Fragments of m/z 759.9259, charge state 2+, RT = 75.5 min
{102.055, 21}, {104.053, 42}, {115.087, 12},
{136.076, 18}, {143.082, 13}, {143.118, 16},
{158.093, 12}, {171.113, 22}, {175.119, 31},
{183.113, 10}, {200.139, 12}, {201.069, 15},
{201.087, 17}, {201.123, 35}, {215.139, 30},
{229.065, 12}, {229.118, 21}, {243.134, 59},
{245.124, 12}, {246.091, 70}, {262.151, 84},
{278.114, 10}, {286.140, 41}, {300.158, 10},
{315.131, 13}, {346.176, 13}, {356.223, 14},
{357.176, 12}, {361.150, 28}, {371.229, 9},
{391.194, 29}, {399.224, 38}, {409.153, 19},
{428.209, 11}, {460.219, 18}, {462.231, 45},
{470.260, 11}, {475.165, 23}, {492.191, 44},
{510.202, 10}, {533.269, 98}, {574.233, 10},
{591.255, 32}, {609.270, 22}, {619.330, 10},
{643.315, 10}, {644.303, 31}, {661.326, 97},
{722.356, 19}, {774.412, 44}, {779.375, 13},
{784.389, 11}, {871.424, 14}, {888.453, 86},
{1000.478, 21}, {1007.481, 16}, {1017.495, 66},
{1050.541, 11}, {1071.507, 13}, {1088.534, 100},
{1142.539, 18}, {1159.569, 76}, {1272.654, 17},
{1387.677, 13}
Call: IELLNFAVEEITK (confidence 0.90)
Elemental formula: C70H115N15O22; Bonds covered: 4 of 12; From protein: DNA repair protein RecN (recN, A0A0B7GVC1); Measured neutral mass: 1517.837 Da
Ions assigned: imm(E) 102.06; a2 215.14; b2 243.13; b3 356.22; y5 619.33; y9 1050.54
Likely interfering peptide: MNYTVIGLDIAAENLQAAESR, 3+, precursor 760.39. Ions: y1 175.12; b2 246.09; y2 262.15; y3 391.19; b3 409.15; y4 462.23; b4 510.20; y5 533.27; b5 609.27; y6 661.33; b6 722.36; y7 774.41; b7 779.38; y8 888.45; b9 1007.48; y9 1017.50; y10 1088.53; y11 1159.57; y12 1272.65; y13 1387.68

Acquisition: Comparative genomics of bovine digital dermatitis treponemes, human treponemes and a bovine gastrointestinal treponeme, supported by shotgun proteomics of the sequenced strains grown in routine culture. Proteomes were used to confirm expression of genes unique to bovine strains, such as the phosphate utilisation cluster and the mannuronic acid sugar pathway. Sample conditions: material: cell pellet. Digestion: trypsin. Acquisition was done on Q Exactive.